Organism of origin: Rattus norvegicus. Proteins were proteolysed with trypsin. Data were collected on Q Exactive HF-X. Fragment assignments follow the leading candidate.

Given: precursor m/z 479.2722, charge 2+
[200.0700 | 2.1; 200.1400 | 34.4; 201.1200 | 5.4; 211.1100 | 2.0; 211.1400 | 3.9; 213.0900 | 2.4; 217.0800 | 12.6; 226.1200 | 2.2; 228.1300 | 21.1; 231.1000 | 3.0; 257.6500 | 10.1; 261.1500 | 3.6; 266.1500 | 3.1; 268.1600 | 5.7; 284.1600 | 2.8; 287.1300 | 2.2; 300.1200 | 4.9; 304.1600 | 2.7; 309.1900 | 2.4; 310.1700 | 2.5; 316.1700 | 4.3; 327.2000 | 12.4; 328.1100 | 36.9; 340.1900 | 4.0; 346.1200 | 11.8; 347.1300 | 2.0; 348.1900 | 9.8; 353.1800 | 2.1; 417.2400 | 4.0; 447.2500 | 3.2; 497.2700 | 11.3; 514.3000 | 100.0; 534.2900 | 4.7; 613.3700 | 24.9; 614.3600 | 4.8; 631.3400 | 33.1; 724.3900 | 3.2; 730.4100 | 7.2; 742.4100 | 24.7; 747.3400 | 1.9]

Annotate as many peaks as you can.
348.1900: y3 +SNK | 447.2500: y4 +V | 534.2900: y5 +S | 631.3400: y6 +P | 316.1700: y6^2 | 730.4100: y7 +V | 228.1300: b2 +NL | 327.2000: b3 +V | 211.1100: b2-17 | 309.1900: b3-18 | 310.1700: b3-17 | 200.1400: a2 | 266.1500: int VPS-18 | 284.1600: int VPS

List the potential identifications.
NLVPSVSNK
Assignment confidence: very strong, 99%
Runners-up: none found

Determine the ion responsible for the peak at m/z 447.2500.
The signal at m/z 447.2500 is annotated y4: the last 4 residues (VSNK), charge 1+.